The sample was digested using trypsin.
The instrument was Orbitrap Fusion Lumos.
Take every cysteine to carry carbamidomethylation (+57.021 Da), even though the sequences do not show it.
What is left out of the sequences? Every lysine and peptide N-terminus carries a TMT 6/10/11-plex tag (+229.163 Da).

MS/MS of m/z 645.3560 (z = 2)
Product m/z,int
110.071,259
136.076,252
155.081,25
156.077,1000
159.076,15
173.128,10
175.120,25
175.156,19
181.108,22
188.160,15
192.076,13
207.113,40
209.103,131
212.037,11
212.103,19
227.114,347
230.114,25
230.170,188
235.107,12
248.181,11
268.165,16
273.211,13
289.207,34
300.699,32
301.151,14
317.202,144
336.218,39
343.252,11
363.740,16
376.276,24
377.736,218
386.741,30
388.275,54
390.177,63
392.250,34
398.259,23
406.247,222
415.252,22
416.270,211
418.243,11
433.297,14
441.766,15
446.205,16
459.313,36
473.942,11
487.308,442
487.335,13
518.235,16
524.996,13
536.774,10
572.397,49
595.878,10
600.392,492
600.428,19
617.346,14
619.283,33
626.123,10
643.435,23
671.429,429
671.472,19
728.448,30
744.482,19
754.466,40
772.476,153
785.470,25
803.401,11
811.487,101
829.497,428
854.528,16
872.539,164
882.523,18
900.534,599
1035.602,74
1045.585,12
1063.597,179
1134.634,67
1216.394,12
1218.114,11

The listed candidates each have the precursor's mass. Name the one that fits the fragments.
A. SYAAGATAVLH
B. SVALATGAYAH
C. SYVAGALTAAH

(B)

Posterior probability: 0.99
What each peak is: y1 (156.077), b8 (900.534), b4 (600.392), b3 (487.308), b5 (671.429), b7 (829.497), y2 (227.114), imm H (110.071), imm Y (136.076), b2 (416.270), tag ion (230.170), b9 (1063.597), a8 (872.539), b6 (772.476), b1 (317.202), y2-H2O (209.103), b7-H2O (811.487), a9 (1035.602), b10 (1134.634), y3 (390.177), a2 (388.275), a4 (572.397), int(AY-CO) (207.113), b6-H2O (754.466), a3 (459.313), a1 (289.207), y6 (619.283), int(ATG) (230.114), b2-H2O (398.259), a5 (643.435), int(ATG-H2O) (212.103), a6 (744.482), b8-H2O (882.523), y5 (518.235), int(TG) (159.076), int(ATGA) (301.151), b9-H2O (1045.585), int(AY) (235.107), y8 (803.401)